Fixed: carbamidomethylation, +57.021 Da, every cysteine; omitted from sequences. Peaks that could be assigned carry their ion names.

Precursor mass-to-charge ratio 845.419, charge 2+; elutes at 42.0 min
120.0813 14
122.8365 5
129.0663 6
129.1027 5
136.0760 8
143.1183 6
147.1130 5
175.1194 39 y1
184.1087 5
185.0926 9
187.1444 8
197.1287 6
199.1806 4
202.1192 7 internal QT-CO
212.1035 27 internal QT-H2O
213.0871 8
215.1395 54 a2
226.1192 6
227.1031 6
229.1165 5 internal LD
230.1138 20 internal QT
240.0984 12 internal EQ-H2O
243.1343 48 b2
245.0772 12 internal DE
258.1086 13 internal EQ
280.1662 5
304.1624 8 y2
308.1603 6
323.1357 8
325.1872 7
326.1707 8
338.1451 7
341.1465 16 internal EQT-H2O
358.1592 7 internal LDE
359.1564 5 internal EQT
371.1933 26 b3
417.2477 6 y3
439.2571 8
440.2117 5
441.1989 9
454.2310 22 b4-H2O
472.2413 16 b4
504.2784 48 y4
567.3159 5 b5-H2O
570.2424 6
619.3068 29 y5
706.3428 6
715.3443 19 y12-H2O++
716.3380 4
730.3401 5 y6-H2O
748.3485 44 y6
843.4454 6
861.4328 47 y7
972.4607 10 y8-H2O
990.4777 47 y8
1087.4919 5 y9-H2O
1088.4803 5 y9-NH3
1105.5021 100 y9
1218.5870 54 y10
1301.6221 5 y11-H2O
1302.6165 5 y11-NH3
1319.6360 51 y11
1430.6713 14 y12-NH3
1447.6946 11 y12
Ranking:
* LEQTLDELEDSLER 99%
Mods: none
Theoretical neutral mass: 1688.8105 Da
Cleavages seen: 12 of 13
Measured neutral mass: 1688.823 Da
Residues whose order the peaks leave open: L1-E2

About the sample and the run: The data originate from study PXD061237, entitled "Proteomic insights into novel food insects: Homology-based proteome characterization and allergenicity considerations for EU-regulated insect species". Six edible insect species were profiled by nanoflow LC-MS/MS to build homology-based protein databases and detect allergens. The design compares species rather than treatments. Sample details: material: dried whole insect powder. Protease for the digest: trypsin. Data acquired on Q Exactive HF.